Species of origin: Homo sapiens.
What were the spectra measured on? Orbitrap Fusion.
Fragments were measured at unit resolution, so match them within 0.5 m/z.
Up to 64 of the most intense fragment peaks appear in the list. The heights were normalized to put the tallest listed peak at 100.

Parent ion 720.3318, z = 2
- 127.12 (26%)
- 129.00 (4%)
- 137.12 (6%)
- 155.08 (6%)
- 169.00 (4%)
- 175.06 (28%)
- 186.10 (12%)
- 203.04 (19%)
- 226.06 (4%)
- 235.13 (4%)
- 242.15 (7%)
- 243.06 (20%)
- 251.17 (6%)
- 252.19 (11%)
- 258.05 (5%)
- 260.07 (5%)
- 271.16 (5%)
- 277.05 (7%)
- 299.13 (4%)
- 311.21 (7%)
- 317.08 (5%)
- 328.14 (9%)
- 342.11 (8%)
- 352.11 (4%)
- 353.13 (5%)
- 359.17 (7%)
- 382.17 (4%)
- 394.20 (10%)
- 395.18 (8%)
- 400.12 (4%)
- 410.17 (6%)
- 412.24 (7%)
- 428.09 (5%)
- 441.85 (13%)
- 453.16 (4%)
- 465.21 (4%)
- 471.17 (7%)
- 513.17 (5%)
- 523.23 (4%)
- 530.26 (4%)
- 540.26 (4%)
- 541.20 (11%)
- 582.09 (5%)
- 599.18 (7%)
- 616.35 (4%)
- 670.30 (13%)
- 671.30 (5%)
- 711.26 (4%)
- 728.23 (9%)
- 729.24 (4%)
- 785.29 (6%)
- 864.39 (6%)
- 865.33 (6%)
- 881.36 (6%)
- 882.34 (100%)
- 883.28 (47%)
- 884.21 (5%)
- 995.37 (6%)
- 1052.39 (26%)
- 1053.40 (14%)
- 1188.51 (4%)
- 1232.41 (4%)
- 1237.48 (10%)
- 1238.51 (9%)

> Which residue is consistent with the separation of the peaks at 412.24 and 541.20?
Measured gap 128.96 versus residue mass 129.04: a match to glutamate (E).

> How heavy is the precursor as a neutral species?
Evaluating 2 × (m/z − 1.00728) gives 1438.649 Da.

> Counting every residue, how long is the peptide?
Peptide length = 13 residues.

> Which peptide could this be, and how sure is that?
AMGQGLPDEEQEK[Label:13C(6)15N(2)]
Estimated confidence: 0.99

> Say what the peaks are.
y7 = 882.34; y7 iso1 = 883.28; a2 = 175.06; y9 = 1052.39; b3-NH3 = 243.06; b2 = 203.04; y9 iso1 = 1053.40; y5 = 670.30; y7^2 = 441.85; y4 = 541.20; y11 = 1237.48; y3-H2O = 394.20; y11 iso1 = 1238.51; y3 = 412.24; b3-H2O = 242.15; y1-H2O = 137.12; y8 = 995.37; b9-H2O = 881.36; y7-NH3 = 865.33; y7-H2O = 864.39; y1 = 155.08; y6 = 785.29; y5 iso1 = 671.30; b5-NH3 = 428.09; b3 = 260.07; a6 = 530.26; y4-H2O = 523.23; b6-H2O = 540.26; prec-H2O^2 = 711.26

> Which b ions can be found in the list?
b2 and b3.

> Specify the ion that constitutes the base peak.
The m/z 882.34 peak is y7, meaning the last 7 residues (PDEEQEK), charge 1+.